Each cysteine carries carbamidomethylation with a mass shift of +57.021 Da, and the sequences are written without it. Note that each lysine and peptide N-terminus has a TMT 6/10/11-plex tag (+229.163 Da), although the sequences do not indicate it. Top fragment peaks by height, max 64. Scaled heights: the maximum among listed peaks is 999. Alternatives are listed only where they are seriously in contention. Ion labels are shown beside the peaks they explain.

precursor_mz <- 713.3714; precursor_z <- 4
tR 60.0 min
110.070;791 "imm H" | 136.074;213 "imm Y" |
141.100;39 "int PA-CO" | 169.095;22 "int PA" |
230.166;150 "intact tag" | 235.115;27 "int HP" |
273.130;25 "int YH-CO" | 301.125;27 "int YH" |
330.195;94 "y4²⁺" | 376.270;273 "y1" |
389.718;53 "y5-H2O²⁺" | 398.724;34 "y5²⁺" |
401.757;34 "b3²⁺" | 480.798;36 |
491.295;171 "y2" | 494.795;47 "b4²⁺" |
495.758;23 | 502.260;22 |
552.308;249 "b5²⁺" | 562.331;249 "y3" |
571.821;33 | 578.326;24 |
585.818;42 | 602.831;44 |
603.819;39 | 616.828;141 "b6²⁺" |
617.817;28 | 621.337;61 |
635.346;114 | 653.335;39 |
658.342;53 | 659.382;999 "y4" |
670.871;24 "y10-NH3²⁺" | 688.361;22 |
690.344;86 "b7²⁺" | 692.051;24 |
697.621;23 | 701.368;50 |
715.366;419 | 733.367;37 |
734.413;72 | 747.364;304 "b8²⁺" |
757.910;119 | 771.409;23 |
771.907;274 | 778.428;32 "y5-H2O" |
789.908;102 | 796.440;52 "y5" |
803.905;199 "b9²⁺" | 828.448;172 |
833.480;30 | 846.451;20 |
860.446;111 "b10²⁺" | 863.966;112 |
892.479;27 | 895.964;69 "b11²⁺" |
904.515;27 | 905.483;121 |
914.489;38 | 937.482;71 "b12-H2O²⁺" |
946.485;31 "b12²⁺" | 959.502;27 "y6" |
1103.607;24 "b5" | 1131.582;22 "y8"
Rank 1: SQKWDEM(+15.99)NILATYHPADK (99%)
Molecular formula: C119[13C]12H203N28[15N]3O37S; Precursor mass error: -14.9 ppm; Backbone bonds with an ion: 15 of 17; Protein's organism: Mus musculus

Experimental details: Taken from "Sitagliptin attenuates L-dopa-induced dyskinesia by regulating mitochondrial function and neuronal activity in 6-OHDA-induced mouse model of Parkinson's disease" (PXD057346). Sample from Mus musculus. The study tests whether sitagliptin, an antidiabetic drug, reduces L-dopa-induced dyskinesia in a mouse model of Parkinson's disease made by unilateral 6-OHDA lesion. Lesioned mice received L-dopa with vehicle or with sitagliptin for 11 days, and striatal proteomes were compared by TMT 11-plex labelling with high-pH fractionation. Protein digestion was performed with trypsin. Mass spectrometer Orbitrap Exploris 240, fragmentation HCD.